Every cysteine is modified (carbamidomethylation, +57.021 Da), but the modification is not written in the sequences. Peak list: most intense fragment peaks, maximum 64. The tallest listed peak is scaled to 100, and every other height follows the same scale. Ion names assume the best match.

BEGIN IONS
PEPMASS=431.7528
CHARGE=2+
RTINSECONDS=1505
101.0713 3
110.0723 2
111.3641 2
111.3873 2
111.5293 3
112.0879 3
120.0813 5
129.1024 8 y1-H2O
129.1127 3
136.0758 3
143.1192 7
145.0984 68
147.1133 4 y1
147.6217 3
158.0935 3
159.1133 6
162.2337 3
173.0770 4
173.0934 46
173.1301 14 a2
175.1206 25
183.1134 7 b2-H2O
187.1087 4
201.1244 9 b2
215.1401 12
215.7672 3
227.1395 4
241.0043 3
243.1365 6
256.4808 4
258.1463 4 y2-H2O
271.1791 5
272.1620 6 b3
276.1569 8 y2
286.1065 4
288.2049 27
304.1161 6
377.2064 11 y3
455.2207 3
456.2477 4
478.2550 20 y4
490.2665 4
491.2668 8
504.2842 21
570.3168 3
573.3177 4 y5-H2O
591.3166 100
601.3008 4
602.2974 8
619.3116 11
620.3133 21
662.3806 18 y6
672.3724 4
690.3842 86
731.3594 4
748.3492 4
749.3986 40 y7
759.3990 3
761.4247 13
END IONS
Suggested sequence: ISAITTEK
How sure: confident, 99%
Molecular formula: C37H67N9O14
Precursor mass error: +11.9 ppm
Intensity explained: 21%
Cleavages seen: 7 of 7

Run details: Proteins were cut into peptides with trypsin. Recorded with HCD fragmentation (instrument: Orbitrap Fusion Lumos).